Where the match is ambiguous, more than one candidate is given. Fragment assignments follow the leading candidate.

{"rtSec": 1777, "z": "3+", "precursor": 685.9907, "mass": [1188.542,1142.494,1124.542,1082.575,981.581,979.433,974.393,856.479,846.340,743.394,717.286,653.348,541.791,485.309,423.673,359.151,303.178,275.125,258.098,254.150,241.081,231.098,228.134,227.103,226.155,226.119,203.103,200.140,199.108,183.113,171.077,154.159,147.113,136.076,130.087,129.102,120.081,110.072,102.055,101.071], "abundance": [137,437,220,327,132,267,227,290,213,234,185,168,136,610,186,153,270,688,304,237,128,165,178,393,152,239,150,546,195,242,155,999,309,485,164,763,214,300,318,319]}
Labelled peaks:
- y1 +K, 147.113
- y4 +PQL, 485.309
- y6 +EE, 743.394
- y7 +L, 856.479
- y9 +PE, 1082.575
- y9²⁺, 541.791
- b2 +HH, 275.125
- b6²⁺, 359.151
- b7 +E, 846.340
- b7²⁺, 423.673
- b8 +Q, 974.393
- y1-H2O, 129.102
- y1-NH3, 130.087
- immonium Q, 101.071
- immonium E, 102.055
- immonium H, 110.072
Proposed peptide: HHPSEEEQPELEEPQLK (secure)
Mods: none
Share of listed intensity explained: 44%
Bonds covered: 8 of 16
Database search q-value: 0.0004
Order not fixed by the main ion series: P3-E6, P9-E10, P14-L16

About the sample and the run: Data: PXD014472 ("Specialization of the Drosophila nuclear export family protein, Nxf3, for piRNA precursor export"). Source species: Drosophila melanogaster. The sample: strain: w1118; material: ovary; genotype: wild type (control); time: 3-5 days old; treatment: Nxf3 immunoprecipitation; extract: anti-Nxf3 immunoprecipitate, on-bead trypsin digest. The digest was prepared with trypsin. Precursors were fragmented using HCD; instrument: Q Exactive HF.